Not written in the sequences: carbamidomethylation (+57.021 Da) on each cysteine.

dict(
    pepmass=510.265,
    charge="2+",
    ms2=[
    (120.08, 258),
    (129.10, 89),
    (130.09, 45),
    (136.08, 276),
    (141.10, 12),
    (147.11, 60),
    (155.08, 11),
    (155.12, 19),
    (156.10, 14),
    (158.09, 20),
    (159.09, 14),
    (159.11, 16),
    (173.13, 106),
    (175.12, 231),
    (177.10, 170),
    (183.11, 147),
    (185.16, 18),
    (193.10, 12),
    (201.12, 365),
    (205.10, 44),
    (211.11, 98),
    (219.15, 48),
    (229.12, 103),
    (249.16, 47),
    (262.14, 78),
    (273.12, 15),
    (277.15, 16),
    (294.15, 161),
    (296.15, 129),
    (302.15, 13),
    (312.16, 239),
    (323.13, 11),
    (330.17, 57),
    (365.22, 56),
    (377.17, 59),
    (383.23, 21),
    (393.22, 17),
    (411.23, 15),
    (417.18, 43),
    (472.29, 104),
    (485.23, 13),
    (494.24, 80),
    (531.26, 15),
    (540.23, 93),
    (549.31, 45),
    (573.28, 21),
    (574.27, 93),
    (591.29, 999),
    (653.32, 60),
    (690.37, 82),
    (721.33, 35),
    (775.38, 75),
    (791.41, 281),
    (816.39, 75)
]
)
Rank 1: EVTVPGFDR
Probability: 0.99
Modified residues: none; Elemental formula: C45H70N12O15; Share of listed intensity explained: 64%; Bond coverage: 5 of 8; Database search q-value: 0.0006; Precursor neutral mass: 1018.515 Da; Residues the ladder does not order: E1-V2, G6-D8
Peak assignments: 120.08 = Imm-F, 155.08 = int. PG, 158.09 = y1-NH3+, 175.12 = y1+, 177.10 = int. GF-CO, 201.12 = a2+, 205.10 = int. GF, 211.11 = b2-H2O+, 229.12 = b2+, 273.12 = y2-NH3+, 296.15 = y5++, 302.15 = int. PGF, 312.16 = b3-H2O+, 330.17 = b3+, 411.23 = b4-H2O+, 417.18 = int. PGFD, 494.24 = y4+, 573.28 = y5-H2O+, 574.27 = y5-NH3+, 591.29 = y5+, 690.37 = y6+, 791.41 = y7+

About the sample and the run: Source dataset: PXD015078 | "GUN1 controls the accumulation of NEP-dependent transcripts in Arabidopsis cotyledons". The material is from Arabidopsis thaliana. Recorded for this sample: strain: Col-0; genotype: wild type; material: seedlings (cotyledons); treatment: lincomycin; time: 6 days after sowing; extract: soluble protein fraction. The protein sample was treated with trypsin for digestion. The peptides were measured on Q Exactive.